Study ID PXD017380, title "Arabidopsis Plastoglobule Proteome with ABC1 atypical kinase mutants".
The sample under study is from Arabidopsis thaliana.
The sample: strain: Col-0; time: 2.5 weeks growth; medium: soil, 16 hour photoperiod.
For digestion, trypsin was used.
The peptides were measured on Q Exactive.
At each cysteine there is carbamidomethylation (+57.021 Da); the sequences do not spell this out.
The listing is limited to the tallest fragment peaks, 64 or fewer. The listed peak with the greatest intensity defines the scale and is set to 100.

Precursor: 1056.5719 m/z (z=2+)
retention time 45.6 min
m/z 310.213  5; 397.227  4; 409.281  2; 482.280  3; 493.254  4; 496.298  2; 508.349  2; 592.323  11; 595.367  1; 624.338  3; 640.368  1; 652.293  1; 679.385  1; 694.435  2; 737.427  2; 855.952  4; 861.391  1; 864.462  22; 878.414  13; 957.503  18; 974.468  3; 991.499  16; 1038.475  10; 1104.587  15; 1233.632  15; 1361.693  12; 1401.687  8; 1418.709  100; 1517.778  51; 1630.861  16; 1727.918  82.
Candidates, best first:
1. VVWPIVGQEILNGDVGGGFR, 99%
Formula: C97H150N26O27
Precursor error: +6.1 ppm
Backbone bonds with an ion: 12 of 19
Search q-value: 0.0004
Precursor neutral mass: 2111.129 Da
Peptide ends: one end was not made by the enzyme
Order taken from the database: N12-D14, G16-R20
Fragment matches:
m/z 493.254: y5
m/z 592.323: y6 +V
m/z 878.414: y9 +NGD
m/z 991.499: y10 +L
m/z 1104.587: y11 +I
m/z 1233.632: y12 +E
m/z 1361.693: y13 +Q
m/z 1418.709: y14 +G
m/z 1517.778: y15 +V
m/z 1630.861: y16 +I
m/z 1727.918: y17 +P
m/z 864.462: y17++
m/z 957.503: y18++ +W
m/z 482.280: b4
m/z 595.367: b5 +I
m/z 694.435: b6 +V
m/z 861.391: y9-NH3
m/z 974.468: y10-NH3
m/z 1401.687: y14-NH3
m/z 855.952: y17-NH3++
m/z 310.213: internal PIV
m/z 397.227: internal WPI
m/z 496.298: internal VWPI
m/z 624.338: internal PIVGQE